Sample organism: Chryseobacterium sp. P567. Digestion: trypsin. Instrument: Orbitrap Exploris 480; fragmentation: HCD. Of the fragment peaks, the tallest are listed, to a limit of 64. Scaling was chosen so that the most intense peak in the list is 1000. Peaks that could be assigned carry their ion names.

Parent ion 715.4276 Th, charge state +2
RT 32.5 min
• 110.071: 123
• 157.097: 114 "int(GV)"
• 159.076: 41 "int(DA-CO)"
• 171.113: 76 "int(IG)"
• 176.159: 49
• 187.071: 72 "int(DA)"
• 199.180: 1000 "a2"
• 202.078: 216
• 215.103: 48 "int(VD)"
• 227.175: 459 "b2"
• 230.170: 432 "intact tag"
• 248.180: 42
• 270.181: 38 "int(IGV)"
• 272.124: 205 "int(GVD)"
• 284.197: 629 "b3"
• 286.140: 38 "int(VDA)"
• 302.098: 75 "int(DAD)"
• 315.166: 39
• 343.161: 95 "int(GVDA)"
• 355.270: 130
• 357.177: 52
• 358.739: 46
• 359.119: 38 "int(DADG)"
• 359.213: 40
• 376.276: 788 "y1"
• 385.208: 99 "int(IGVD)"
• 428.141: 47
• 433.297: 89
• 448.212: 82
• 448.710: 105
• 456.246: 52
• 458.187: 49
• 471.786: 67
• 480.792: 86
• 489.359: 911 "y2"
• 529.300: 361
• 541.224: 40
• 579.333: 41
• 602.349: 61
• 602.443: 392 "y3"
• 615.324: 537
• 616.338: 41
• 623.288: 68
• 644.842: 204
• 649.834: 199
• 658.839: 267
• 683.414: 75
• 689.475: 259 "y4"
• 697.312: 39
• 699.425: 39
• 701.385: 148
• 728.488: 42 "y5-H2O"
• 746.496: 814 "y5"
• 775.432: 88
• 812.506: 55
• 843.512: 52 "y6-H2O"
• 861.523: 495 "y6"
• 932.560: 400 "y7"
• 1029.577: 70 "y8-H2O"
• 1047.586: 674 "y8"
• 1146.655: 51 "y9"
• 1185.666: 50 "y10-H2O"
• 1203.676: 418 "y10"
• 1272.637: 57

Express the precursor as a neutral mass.
Using (m/z − 1.00728) × 2, the mass is 1428.841 Da.

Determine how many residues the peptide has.
12 residues in total.

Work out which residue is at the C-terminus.
Lysine, K.

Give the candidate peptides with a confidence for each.
1. IIGVDADGSILK(tmt), 99%

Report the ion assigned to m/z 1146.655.
m/z 1146.655: y9, the last 9 residues (VDADGSILK), charge 1+.